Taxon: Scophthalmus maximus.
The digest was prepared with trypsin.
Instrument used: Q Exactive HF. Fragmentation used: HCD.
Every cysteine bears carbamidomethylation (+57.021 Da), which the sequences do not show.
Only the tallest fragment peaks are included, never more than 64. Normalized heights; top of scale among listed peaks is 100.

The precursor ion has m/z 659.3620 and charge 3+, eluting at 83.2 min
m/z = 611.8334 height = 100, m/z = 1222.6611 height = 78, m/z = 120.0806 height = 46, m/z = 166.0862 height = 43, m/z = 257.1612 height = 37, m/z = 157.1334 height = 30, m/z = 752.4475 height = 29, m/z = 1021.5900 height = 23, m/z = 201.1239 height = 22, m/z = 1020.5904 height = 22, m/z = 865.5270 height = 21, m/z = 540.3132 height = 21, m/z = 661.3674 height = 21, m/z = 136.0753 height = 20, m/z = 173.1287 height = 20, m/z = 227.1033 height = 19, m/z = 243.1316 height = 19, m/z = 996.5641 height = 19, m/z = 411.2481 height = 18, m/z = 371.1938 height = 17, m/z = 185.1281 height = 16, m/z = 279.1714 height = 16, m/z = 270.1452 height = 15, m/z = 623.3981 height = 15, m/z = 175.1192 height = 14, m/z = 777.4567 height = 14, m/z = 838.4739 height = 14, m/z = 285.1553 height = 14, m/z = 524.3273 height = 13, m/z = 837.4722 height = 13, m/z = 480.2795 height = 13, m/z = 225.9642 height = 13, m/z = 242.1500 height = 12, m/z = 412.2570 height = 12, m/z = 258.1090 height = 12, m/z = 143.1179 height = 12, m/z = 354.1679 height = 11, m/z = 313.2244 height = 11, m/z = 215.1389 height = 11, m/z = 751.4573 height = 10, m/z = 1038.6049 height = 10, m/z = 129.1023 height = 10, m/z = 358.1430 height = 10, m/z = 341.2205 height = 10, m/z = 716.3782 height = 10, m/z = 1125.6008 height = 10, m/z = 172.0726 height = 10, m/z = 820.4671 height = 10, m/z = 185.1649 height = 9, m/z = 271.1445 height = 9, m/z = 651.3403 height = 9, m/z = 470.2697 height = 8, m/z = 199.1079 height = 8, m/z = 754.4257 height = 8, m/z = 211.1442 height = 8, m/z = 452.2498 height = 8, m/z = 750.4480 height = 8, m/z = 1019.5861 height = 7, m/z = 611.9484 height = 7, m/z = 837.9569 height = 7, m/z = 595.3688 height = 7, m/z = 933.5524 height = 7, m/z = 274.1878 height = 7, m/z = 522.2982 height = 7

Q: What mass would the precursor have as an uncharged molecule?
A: 1975.064 Da, obtained as 3 × (m/z − 1.00728).

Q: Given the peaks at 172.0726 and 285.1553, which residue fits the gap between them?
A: The separation is 113.0827, consistent with leucine or isoleucine (L/I) at residue mass 113.0841.

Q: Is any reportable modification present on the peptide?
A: Nope.

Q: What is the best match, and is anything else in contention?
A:
1. GGGLQELVPEMLEVLHVR: 0.99

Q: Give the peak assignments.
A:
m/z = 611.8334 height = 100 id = y10++, m/z = 1222.6611 height = 78 id = y10+, m/z = 120.0806 height = 46 id = unassigned, m/z = 166.0862 height = 43 id = unassigned, m/z = 257.1612 height = 37 id = y2-NH3+, m/z = 157.1334 height = 30 id = unassigned, m/z = 752.4475 height = 29 id = y6+, m/z = 1021.5900 height = 23 id = unassigned, m/z = 201.1239 height = 22 id = unassigned, m/z = 1020.5904 height = 22 id = unassigned, m/z = 865.5270 height = 21 id = y7+, m/z = 540.3132 height = 21 id = unassigned, m/z = 661.3674 height = 21 id = y11++, m/z = 136.0753 height = 20 id = unassigned, m/z = 173.1287 height = 20 id = unassigned, m/z = 227.1033 height = 19 id = unassigned, m/z = 243.1316 height = 19 id = unassigned, m/z = 996.5641 height = 19 id = y8+, m/z = 411.2481 height = 18 id = y3+, m/z = 371.1938 height = 17 id = internal-LQE, m/z = 185.1281 height = 16 id = unassigned, m/z = 279.1714 height = 16 id = unassigned, m/z = 270.1452 height = 15 id = unassigned, m/z = 623.3981 height = 15 id = y5+, m/z = 175.1192 height = 14 id = y1+, m/z = 777.4567 height = 14 id = unassigned, m/z = 838.4739 height = 14 id = unassigned, m/z = 285.1553 height = 14 id = b4+, m/z = 524.3273 height = 13 id = y4+, m/z = 837.4722 height = 13 id = unassigned, m/z = 480.2795 height = 13 id = unassigned, m/z = 225.9642 height = 13 id = unassigned, m/z = 242.1500 height = 12 id = unassigned, m/z = 412.2570 height = 12 id = unassigned, m/z = 258.1090 height = 12 id = unassigned, m/z = 143.1179 height = 12 id = unassigned, m/z = 354.1679 height = 11 id = unassigned, m/z = 313.2244 height = 11 id = unassigned, m/z = 215.1389 height = 11 id = unassigned, m/z = 751.4573 height = 10 id = unassigned, m/z = 1038.6049 height = 10 id = unassigned, m/z = 129.1023 height = 10 id = unassigned, m/z = 358.1430 height = 10 id = internal-PEM, m/z = 341.2205 height = 10 id = unassigned, m/z = 716.3782 height = 10 id = unassigned, m/z = 1125.6008 height = 10 id = y9+, m/z = 172.0726 height = 10 id = b3+, m/z = 820.4671 height = 10 id = unassigned, m/z = 185.1649 height = 9 id = unassigned, m/z = 271.1445 height = 9 id = unassigned, m/z = 651.3403 height = 9 id = unassigned, m/z = 470.2697 height = 8 id = unassigned, m/z = 199.1079 height = 8 id = unassigned, m/z = 754.4257 height = 8 id = unassigned, m/z = 211.1442 height = 8 id = unassigned, m/z = 452.2498 height = 8 id = unassigned, m/z = 750.4480 height = 8 id = unassigned, m/z = 1019.5861 height = 7 id = unassigned, m/z = 611.9484 height = 7 id = unassigned, m/z = 837.9569 height = 7 id = y14-NH3++, m/z = 595.3688 height = 7 id = unassigned, m/z = 933.5524 height = 7 id = unassigned, m/z = 274.1878 height = 7 id = y2+, m/z = 522.2982 height = 7 id = unassigned

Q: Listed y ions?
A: y1, y2, y3, y4, y5, y6, y7, y8, y9, y10 and y11.

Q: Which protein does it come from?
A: Maestro heat-like repeat-containing protein family member 1 (mroh1, A0A8D3CZJ0), residues 1155 to 1172; it is shared, with other genes numbering 1.

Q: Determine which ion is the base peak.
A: Identity of m/z 611.8334: y10++ - the last 10 residues (PEMLEVLHVR), charge 2+.

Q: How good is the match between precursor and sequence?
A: The calculated value is m/z 659.3593, and the resulting error is +4.1 ppm.